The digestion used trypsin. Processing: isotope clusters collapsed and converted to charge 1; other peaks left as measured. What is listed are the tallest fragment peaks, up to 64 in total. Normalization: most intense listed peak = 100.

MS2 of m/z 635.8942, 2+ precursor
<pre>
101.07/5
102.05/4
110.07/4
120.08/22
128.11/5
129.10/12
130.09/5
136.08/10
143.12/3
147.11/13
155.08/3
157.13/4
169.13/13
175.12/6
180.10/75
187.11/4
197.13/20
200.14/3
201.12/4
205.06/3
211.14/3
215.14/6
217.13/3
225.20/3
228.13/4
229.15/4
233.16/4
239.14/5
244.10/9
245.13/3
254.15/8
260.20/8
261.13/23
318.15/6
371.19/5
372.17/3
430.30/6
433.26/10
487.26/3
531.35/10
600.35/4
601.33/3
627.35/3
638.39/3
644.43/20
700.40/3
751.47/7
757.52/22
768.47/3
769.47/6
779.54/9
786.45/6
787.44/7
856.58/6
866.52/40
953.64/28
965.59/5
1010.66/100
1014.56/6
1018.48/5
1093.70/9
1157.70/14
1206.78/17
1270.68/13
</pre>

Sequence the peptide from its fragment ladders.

With a charge of 2+, the precursor at m/z 635.8942 amounts to 1269.774 Da as a neutral molecule.

The y ladder begins at 19.018 (water plus a proton) and is read from the C-terminus:
y1 147.11: +128.09 = K
y2 260.20: +113.09 = L/I
y4 430.30: +170.10 = a gap that could be A + V, or G + L/I
y5 531.35: +101.05 = T
y6 644.43: +113.08 = L/I
y7 757.52: +113.09 = L/I
y8 856.58: +99.06 = V
y9 953.64: +97.06 = P
y10 1010.66: +57.02 = G
y11 1157.70: +147.04 = M(+15.99)
Going from the last y ion to the whole peptide (MH+): 113.08 = L/I

b series from the N-terminal end, starting value H+ (1.007):
b2 261.13: +260.12 = a gap that could be L/I + M(+15.99), or P + Y
b3 318.15: +57.02 = G
b 627.35: +309.20 = a stretch that the mass alone does not identify

These steps get as far as LM(ox)GPVLLT(170.10 Da)LK, leaving the gaps open. I and L are not distinguished.

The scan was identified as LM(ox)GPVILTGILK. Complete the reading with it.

- GI: calculated 170.106, observed 170.10
The peptide's calculated mass is 1269.773 Da.

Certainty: confident, 99%
Peak annotations: 129.10 -> y1-H2O, 130.09 -> y1-NH3, 147.11 -> y1, 197.13 -> b2-CH4SO, 254.15 -> b3-CH4SO, 260.20 -> y2, 261.13 -> b2, 318.15 -> b3, 430.30 -> y4, 531.35 -> y5, 627.35 -> b6, 644.43 -> y6, 757.52 -> y7, 856.58 -> y8, 953.64 -> y9, 1010.66 -> y10, 1093.70 -> y11-CH4SO, 1157.70 -> y11